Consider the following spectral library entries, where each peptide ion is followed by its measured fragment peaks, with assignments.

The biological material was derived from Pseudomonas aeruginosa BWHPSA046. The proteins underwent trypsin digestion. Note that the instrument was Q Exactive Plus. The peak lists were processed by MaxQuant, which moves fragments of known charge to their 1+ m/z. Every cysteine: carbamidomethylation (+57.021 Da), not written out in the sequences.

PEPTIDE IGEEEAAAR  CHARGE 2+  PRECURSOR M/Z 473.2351
[
(69.071 | 2)
(70.066 | 7)
(70.513 | 2)
(72.082 | 7)
(74.061 | 8)
(84.045 | 4) "immonium E-H2O"
(84.082 | 6)
(86.097 | 100) "immonium L/I"
(101.072 | 2)
(102.056 | 7) "immonium E"
(110.072 | 4)
(112.088 | 3) "immonium R-NH3"
(113.491 | 1)
(120.081 | 2)
(127.087 | 4)
(129.103 | 4)
(136.076 | 1)
(141.102 | 1)
(143.118 | 5) "a2"
(169.134 | 1)
(171.113 | 12) "b2"
(175.119 | 12) "y1"
(183.114 | 1)
(185.165 | 4)
(187.072 | 5) "internal GE"
(187.107 | 2)
(213.089 | 2)
(228.799 | 1)
(231.100 | 1) "internal EE-CO"
(241.084 | 3) "internal EE-H2O"
(246.157 | 4) "y2"
(259.093 | 2) "internal EE"
(261.130 | 1)
(300.158 | 3) "b3"
(308.615 | 2)
(316.114 | 2) "internal GEE"
(317.195 | 4) "y3"
(354.177 | 1)
(371.205 | 4) "y4-NH3"
(373.185 | 1)
(384.225 | 2)
(388.230 | 14) "y4"
(390.214 | 3)
(420.234 | 1)
(420.747 | 3)
(456.219 | 1)
(462.226 | 1)
(499.263 | 4) "y5-H2O"
(517.273 | 16) "y5"
(628.305 | 2) "y6-H2O"
(646.316 | 19) "y6"
(675.348 | 2)
(724.201 | 1)
(747.398 | 1)
(757.349 | 2) "y7-H2O"
(767.439 | 9)
(775.360 | 14) "y7"
(814.359 | 3)
(832.379 | 75) "y8"
]
Confidence in the match: 99%

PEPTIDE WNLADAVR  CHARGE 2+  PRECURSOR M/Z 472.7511
[
(69.034 | 6)
(70.066 | 41)
(72.082 | 25) "immonium V"
(84.045 | 6)
(84.082 | 21)
(86.097 | 100) "immonium L/I"
(87.045 | 19)
(89.060 | 18)
(110.071 | 4)
(111.045 | 26)
(120.081 | 35)
(127.087 | 73)
(128.071 | 7)
(129.103 | 14)
(130.065 | 13)
(132.081 | 9)
(133.086 | 26)
(136.076 | 5)
(143.118 | 15)
(151.097 | 13)
(159.091 | 60) "immonium W"
(169.133 | 4)
(170.060 | 34)
(173.128 | 6)
(175.097 | 12)
(175.118 | 31) "y1"
(184.108 | 10)
(185.165 | 5)
(187.086 | 7)
(195.122 | 11)
(195.150 | 6)
(197.129 | 8)
(201.125 | 7)
(214.097 | 14)
(214.118 | 7)
(233.165 | 15)
(263.139 | 12)
(284.102 | 33) "b2-NH3"
(301.129 | 16) "b2"
(305.158 | 8)
(309.161 | 5)
(309.193 | 18)
(319.155 | 5)
(337.188 | 13)
(343.086 | 4)
(343.193 | 14)
(345.224 | 30) "y3"
(352.167 | 12)
(361.183 | 12)
(411.224 | 7)
(455.248 | 39)
(460.253 | 15) "y4"
(476.208 | 17)
(489.259 | 7)
(531.290 | 39) "y5"
(589.353 | 8)
(644.375 | 52) "y6"
(685.380 | 17)
(689.990 | 5)
(702.423 | 13)
(741.387 | 6) "y7-NH3"
(758.413 | 33) "y7"
(789.457 | 21)
(790.471 | 11)
]
Confidence in the match: 99%

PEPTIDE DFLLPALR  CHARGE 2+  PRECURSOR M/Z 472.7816
[
(70.066 | 7) "immonium P"
(72.082 | 5)
(75.804 | 1)
(84.045 | 1)
(84.081 | 3)
(86.097 | 65) "immonium L/I"
(87.056 | 2)
(88.040 | 3) "a1"
(97.066 | 1)
(97.825 | 1)
(101.071 | 1)
(102.055 | 2)
(110.072 | 3)
(120.081 | 20) "immonium F"
(127.087 | 3)
(130.065 | 3)
(136.076 | 4)
(143.118 | 1)
(157.133 | 8) "internal AL-CO"
(159.091 | 1)
(169.098 | 3) "internal PA"
(173.130 | 1)
(175.087 | 3)
(175.119 | 16) "y1"
(185.129 | 3) "internal AL"
(199.180 | 7) "internal LL-CO"
(201.124 | 4)
(211.144 | 1) "internal LP"
(217.098 | 2)
(223.108 | 10)
(227.177 | 2) "internal LL"
(228.650 | 11) "y4(2+)"
(233.165 | 2)
(235.107 | 70) "a2"
(255.148 | 2)
(263.102 | 70) "b2"
(271.176 | 3) "y2-NH3"
(272.175 | 3)
(282.180 | 2) "internal LPA"
(331.168 | 1)
(333.199 | 2)
(356.229 | 1)
(359.238 | 1) "y3"
(374.172 | 1)
(376.186 | 24) "b3"
(383.197 | 1)
(397.864 | 2)
(439.266 | 9) "y4-NH3"
(446.276 | 3)
(456.292 | 100) "y4"
(470.192 | 1)
(498.339 | 8)
(513.315 | 1)
(569.377 | 46) "y5"
(593.793 | 1)
(633.841 | 1)
(682.459 | 48) "y6"
(697.433 | 2)
(758.492 | 7)
]
Confidence in the match: 99%

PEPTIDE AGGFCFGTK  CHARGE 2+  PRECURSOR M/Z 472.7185
[
(70.066 | 23)
(72.082 | 26)
(74.061 | 6) "immonium T"
(84.045 | 4)
(84.082 | 13) "immonium K-NH3"
(86.097 | 100)
(87.056 | 6)
(88.040 | 4)
(101.072 | 25) "a2"
(102.056 | 4)
(110.072 | 7)
(112.088 | 5)
(115.051 | 4)
(120.081 | 65) "immonium F"
(127.087 | 13)
(129.066 | 44) "b2"
(129.103 | 14) "y1-H2O"
(130.087 | 6) "y1-NH3"
(133.043 | 9) "immonium C(cam)"
(136.076 | 9)
(140.082 | 4)
(141.066 | 7)
(147.113 | 14) "y1"
(158.093 | 6) "a3"
(173.129 | 15)
(175.119 | 46)
(177.103 | 25)
(183.113 | 16)
(185.166 | 4)
(186.088 | 12) "b3"
(187.145 | 11)
(199.182 | 6)
(200.140 | 4)
(201.124 | 16)
(205.098 | 7)
(212.140 | 6)
(215.139 | 4)
(230.151 | 5) "y2-H2O"
(248.161 | 7) "y2"
(254.153 | 6)
(255.146 | 97)
(272.173 | 29)
(288.202 | 4)
(305.186 | 24) "y3"
(308.108 | 5)
(365.129 | 9) "internal GFC"
(437.251 | 9)
(442.280 | 5)
(452.251 | 30) "y4"
(466.181 | 4)
(489.257 | 12)
(513.253 | 5)
(584.315 | 8)
(604.288 | 7)
(612.281 | 74) "y5"
(675.315 | 11)
(717.371 | 12)
(732.330 | 4)
(746.361 | 21)
(759.349 | 37) "y6"
(816.371 | 38) "y7"
(833.390 | 22)
(873.392 | 53) "y8"
(926.484 | 9)
]
Confidence in the match: 99%

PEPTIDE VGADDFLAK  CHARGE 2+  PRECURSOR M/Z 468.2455
[
(68.894 | 2)
(70.066 | 22)
(70.347 | 5)
(72.081 | 100) "immonium V"
(84.045 | 7)
(84.082 | 10) "immonium K-NH3"
(86.097 | 64) "immonium L/I"
(87.056 | 2)
(88.040 | 3) "immonium D"
(101.071 | 8) "internal GA-CO"
(102.055 | 3)
(106.418 | 2)
(110.071 | 15)
(112.088 | 4)
(120.081 | 21) "immonium F"
(121.860 | 2)
(127.087 | 12)
(129.066 | 8) "internal GA"
(129.102 | 16) "a2"
(131.313 | 3)
(136.076 | 13)
(145.101 | 3)
(147.113 | 8) "y1"
(157.097 | 14) "b2"
(159.076 | 4)
(159.092 | 2)
(173.129 | 7)
(175.119 | 14)
(183.112 | 4)
(201.124 | 4) "y2-NH3"
(218.150 | 7) "y2"
(221.129 | 6)
(244.095 | 3) "internal GAD"
(249.123 | 3)
(288.202 | 5)
(310.910 | 3)
(330.115 | 3)
(341.214 | 3)
(380.134 | 3)
(471.670 | 3)
(478.304 | 4) "y4"
(522.802 | 14)
(593.336 | 5) "y5"
(594.317 | 3)
(600.314 | 3)
(636.852 | 7)
(637.347 | 8)
(665.375 | 8)
(665.865 | 8)
(779.391 | 3) "y7"
(836.410 | 30) "y8"
(1157.682 | 12)
]
Confidence in the match: 99%

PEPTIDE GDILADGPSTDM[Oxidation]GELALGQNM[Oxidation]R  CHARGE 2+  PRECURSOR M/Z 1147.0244
[
(172.238 | 11)
(177.892 | 13)
(258.485 | 12)
(286.139 | 71) "b3"
(322.151 | 14) "y2"
(357.179 | 21) "internal LADG"
(357.667 | 12)
(399.223 | 14) "b4"
(428.245 | 14)
(436.199 | 14) "y3"
(452.557 | 14)
(557.279 | 23) "y5-CH4SO"
(613.580 | 19)
(621.278 | 100) "y5"
(734.360 | 64) "y6"
(777.331 | 13)
(805.394 | 62) "y7"
(826.375 | 14) "y15(2+)"
(854.888 | 31) "y16(2+)"
(941.689 | 13)
(1040.560 | 14)
(1104.545 | 16) "y10"
(1251.585 | 33) "y11"
(1302.579 | 16)
(1366.588 | 25) "y12"
(1587.767 | 20)
(1644.769 | 21) "y16-CH4SO"
(1651.750 | 21) "y15"
(1679.698 | 18)
(1708.755 | 30) "y16"
(1823.766 | 24) "y17"
(1830.820 | 28) "y18-CH4SO"
]
Confidence in the match: 99%